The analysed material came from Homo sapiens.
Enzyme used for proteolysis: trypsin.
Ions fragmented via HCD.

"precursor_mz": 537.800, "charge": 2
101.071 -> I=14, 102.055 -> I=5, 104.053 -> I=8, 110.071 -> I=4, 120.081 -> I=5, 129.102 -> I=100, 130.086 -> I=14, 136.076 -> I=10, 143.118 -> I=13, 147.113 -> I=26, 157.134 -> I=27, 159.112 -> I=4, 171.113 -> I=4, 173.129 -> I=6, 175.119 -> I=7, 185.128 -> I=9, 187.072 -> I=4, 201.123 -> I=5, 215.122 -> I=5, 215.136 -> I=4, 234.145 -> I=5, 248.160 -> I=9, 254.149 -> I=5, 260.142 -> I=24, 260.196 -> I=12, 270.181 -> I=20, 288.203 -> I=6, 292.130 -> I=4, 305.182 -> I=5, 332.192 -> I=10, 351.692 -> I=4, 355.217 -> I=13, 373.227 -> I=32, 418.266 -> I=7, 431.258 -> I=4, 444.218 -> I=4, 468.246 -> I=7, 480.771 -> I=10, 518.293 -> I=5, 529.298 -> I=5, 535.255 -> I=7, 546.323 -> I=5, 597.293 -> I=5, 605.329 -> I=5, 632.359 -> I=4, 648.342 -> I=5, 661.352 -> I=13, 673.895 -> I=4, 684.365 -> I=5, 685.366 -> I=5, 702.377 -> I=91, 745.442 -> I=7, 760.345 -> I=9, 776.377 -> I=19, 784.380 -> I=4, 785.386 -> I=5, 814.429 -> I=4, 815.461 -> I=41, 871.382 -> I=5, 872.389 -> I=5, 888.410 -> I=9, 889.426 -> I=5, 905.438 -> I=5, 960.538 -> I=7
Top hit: MKLPSSVGQK
P(correct): 99%
Runners-up: none in contention
Mods: none
Monoisotopic mass: 1073.5903 Da
Intensity explained: 53%
Backbone bonds with an ion: 7 of 9
Protein's organism: Homo sapiens
Measured neutral mass: 1073.585 Da
Peaks accounted for:
101.071 -> I=14 = Q immonium, 102.055 -> I=5 = ?, 104.053 -> I=8 = M immonium, 110.071 -> I=4 = ?, 120.081 -> I=5 = ?, 129.102 -> I=100 = y1-H2O, 130.086 -> I=14 = y1-NH3, 136.076 -> I=10 = ?, 143.118 -> I=13 = ?, 147.113 -> I=26 = y1, 157.134 -> I=27 = ?, 159.112 -> I=4 = ?, 171.113 -> I=4 = ?, 173.129 -> I=6 = ?, 175.119 -> I=7 = ?, 185.128 -> I=9 = ?, 187.072 -> I=4 = ?, 201.123 -> I=5 = ?, 215.122 -> I=5 = ?, 215.136 -> I=4 = ?, 234.145 -> I=5 = ?, 248.160 -> I=9 = ?, 254.149 -> I=5 = ?, 260.142 -> I=24 = b2, 260.196 -> I=12 = ?, 270.181 -> I=20 = ?, 288.203 -> I=6 = ?, 292.130 -> I=4 = ?, 305.182 -> I=5 = ?, 332.192 -> I=10 = y3, 351.692 -> I=4 = y7++, 355.217 -> I=13 = b3-H2O, 373.227 -> I=32 = b3, 418.266 -> I=7 = ?, 431.258 -> I=4 = y4, 444.218 -> I=4 = ?, 468.246 -> I=7 = ?, 480.771 -> I=10 = ?, 518.293 -> I=5 = y5, 529.298 -> I=5 = ?, 535.255 -> I=7 = ?, 546.323 -> I=5 = ?, 597.293 -> I=5 = ?, 605.329 -> I=5 = y6, 632.359 -> I=4 = ?, 648.342 -> I=5 = ?, 661.352 -> I=13 = ?, 673.895 -> I=4 = ?, 684.365 -> I=5 = y7-H2O, 685.366 -> I=5 = ?, 702.377 -> I=91 = y7, 745.442 -> I=7 = ?, 760.345 -> I=9 = ?, 776.377 -> I=19 = ?, 784.380 -> I=4 = ?, 785.386 -> I=5 = ?, 814.429 -> I=4 = ?, 815.461 -> I=41 = y8, 871.382 -> I=5 = ?, 872.389 -> I=5 = ?, 888.410 -> I=9 = ?, 889.426 -> I=5 = ?, 905.438 -> I=5 = ?, 960.538 -> I=7 = ?